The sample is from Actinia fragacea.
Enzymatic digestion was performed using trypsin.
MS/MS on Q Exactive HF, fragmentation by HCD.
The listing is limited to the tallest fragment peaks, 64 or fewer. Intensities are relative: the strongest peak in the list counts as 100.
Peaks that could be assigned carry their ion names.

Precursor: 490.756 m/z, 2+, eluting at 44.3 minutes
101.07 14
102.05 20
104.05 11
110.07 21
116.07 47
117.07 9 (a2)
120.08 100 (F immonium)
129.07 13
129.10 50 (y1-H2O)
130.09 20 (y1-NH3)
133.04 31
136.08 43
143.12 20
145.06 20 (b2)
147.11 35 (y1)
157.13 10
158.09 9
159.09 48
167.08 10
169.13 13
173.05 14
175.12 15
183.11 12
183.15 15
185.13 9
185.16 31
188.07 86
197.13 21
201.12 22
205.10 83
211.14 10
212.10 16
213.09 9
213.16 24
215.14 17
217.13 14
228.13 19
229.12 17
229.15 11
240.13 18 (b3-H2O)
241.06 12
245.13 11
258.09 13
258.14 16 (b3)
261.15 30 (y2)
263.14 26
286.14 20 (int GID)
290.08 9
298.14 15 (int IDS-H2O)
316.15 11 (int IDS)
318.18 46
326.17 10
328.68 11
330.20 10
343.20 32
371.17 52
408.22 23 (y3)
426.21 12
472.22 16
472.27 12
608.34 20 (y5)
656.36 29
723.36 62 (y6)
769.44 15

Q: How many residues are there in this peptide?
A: Peptide length = 9 residues.

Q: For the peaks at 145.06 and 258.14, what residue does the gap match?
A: For a gap of 113.08, the match is leucine or isoleucine (L/I), with residue mass 113.08.

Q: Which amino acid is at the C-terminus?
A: Lysine, K.

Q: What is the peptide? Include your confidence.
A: SGIDSLFNK
ID confidence: 99%

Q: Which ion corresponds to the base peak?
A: The identity of the m/z 120.08 peak is F immonium: the immonium ion of phenylalanine.

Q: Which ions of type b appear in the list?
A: b2 and b3.